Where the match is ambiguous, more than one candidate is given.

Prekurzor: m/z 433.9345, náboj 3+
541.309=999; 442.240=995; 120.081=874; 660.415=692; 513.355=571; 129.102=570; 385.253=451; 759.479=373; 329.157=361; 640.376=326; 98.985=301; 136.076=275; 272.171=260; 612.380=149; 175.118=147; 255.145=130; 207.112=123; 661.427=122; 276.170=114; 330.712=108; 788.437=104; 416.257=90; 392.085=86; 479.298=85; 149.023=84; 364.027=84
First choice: RGDIVVFKLPR
Conf.: 99%
Monoisotopic mass: 1298.7823 Da
Intensity explained: 77%
Protein match: Signal peptidase I (CCNA_01629, A0A0H3C8K1)
Taxon: Caulobacter vibrioides
Stretches of unproven order: R1-D3
Annotated peaks: 175.118 [y(1)] | 272.171 [y(2)] | 385.253 [y(3)] | 513.355 [y(4)] | 660.415 [y(5)] | 330.712 [y(5)(2+)] | 759.479 [y(6)] | 329.157 [b(3)] | 442.240 [b(4)] | 541.309 [b(5)] | 640.376 [b(6)] | 255.145 [y(2)-NH3] | 612.380 [a(6)] | 276.170 [int(FK)] | 120.081 [F immonium]

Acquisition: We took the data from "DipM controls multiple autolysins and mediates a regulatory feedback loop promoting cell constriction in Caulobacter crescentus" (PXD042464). Sample: Caulobacter vibrioides. Sample details: strain: NA1000 derivative; material: cells; extract: anti-FLAG co-immunoprecipitation after formaldehyde crosslinking. For digestion, trypsin was used. MS instrument: Q Exactive Plus | fragmentation: HCD.